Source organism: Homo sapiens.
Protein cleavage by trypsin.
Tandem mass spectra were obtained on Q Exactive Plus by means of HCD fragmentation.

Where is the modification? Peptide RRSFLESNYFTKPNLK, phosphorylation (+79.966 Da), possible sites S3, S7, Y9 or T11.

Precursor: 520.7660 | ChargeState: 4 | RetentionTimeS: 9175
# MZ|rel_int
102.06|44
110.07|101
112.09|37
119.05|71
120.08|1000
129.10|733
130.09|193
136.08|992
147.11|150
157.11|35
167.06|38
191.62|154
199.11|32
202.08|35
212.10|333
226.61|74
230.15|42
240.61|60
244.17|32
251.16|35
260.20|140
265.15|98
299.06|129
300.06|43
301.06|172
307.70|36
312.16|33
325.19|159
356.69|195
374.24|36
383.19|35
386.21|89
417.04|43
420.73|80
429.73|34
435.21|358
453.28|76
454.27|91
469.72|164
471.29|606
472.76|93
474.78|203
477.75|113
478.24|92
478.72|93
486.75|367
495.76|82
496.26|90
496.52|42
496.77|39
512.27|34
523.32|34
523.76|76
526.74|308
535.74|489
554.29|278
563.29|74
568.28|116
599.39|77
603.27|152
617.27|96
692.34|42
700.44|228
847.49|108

It is on S3, making the peptide RRS[+79.9663]FLESNYFTKPNLK. What is seen for b3 2+ at 240.61 and b6 2+ at 435.21 fits S3 and does not fit S7. What is seen for b6 2+ at 435.21, b7 2+ at 478.72 and b8 2+ at 535.74 fits S3 and does not fit Y9. Supporting ion data: b6 2+ at 435.21, b8 2+ at 535.74 and y6 at 700.44. Fit: S3, not T11.

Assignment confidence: firm
Peak labels: 147.11 [y1] | 260.20 [y2] | 374.24 [y3] | 471.29 [y4] | 599.39 [y5] | 700.44 [y6] | 847.49 [y7] | 157.11 [b2 2+] | 240.61 [b3 2+] | 435.21 [b6 2+] | 478.72 [b7 2+] | 535.74 [b8 2+] | 617.27 [b9 2+] | 129.10 [y1-H2O] | 130.09 [y1-NH3] | 453.28 [y4-H2O] | 191.62 [b3-H3PO4 2+] | 265.15 [b4-H3PO4 2+] | 386.21 [b6-H3PO4 2+] | 429.73 [b7-H3PO4 2+] | 469.72 [b7-H2O 2+] | 486.75 [b8-H3PO4 2+] | 526.74 [b8-H2O 2+] | 568.28 [b9-H3PO4 2+] | 692.34 [b11-H3PO4 2+] | 202.08 [internal SN] | 212.10 [internal PN] | 230.15 [internal TK] | 325.19 [internal PNL] | 102.06 [immonium E] | 112.09 [immonium R-NH3] | 120.08 [immonium F] | 136.08 [immonium Y]